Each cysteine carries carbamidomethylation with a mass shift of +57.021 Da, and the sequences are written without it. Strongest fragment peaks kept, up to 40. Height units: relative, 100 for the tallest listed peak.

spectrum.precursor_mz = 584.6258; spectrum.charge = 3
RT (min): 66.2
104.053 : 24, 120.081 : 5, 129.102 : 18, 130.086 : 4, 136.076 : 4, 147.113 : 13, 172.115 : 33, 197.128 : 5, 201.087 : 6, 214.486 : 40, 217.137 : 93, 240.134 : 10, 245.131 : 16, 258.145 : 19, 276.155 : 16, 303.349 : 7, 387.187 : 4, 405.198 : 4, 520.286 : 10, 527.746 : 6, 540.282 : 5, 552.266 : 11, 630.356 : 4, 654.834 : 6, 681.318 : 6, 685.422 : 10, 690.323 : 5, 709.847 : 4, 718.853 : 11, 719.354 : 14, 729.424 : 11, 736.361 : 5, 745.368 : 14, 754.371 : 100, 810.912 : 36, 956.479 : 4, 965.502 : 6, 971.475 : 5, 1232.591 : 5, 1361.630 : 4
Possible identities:
  MLAENIDREKFEEK - 99%
PTMs: none | Precursor error: -0.2 ppm | Bond coverage: 8 of 13 | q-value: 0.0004 | Observed mass: 1750.856 Da | Residues the ladder does not order: E4-D7, R8-K10
Labelled peaks: y(1) at 147.113; y(2) at 276.155; y(3) at 405.198; y(4) at 552.266; y(7) at 965.502; y(11) 2+ at 718.853; y(12) 2+ at 754.371; y(13) 2+ at 810.912; b(2) at 245.131; y(1)-H2O at 129.102; y(1)-NH3 at 130.086; y(2)-H2O at 258.145; y(3)-H2O at 387.187; y(11)-H2O 2+ at 709.847; y(12)-H2O 2+ at 745.368; a(2) at 217.137; internal-AE at 201.087; immonium M at 104.053; immonium F at 120.081; y(11) 2+ isotope at 719.354

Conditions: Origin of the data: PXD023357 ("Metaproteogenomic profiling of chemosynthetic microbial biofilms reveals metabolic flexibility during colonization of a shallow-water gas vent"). Recorded for this sample: organism: microbial mat metagenome (Epsilon- and Gammaproteobacteria); material: filamentous microbial biofilm; setting: shallow-water marine gas vent, about 3 m depth; extract: total protein, Laemmli buffer and urea, in-gel trypsin digest; method: label-free nanoLC-MS/MS, C18, Q Exactive HF, data-dependent acquisition. Digestion protease: trypsin.